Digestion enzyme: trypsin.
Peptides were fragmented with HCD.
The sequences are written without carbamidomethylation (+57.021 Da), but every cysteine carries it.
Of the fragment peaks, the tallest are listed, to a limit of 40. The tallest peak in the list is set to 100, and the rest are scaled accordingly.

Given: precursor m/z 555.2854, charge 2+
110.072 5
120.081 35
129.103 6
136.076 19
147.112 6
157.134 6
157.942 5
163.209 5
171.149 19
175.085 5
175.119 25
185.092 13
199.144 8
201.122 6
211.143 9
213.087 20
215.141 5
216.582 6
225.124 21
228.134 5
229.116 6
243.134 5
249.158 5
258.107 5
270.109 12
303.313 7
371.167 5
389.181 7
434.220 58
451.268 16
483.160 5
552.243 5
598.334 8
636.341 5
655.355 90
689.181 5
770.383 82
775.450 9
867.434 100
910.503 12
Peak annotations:
120.081: imm. F
136.076: imm. Y
175.119: y1
185.092: int. PD-CO
211.143: int. LP
213.087: int. PD
215.141: a2
225.124: b2-H2O
243.134: b2
270.109: int. PDG
434.220: y7 2+
451.268: y3
598.334: y4
655.355: y5
770.383: y6
867.434: y7
Top hit: [Acetyl]-SLPDGFYIR (almost certain, 99%)
Modifications: acetylation on the N-terminus
Formula: C52H76N12O15
Theoretical neutral mass: 1108.5553 Da
Precursor mass error: +0.8 ppm
Matched intensity: 77%
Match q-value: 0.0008
Observed mass: 1108.556 Da
Order not shown by the fragments: S1-L2, Y7-I8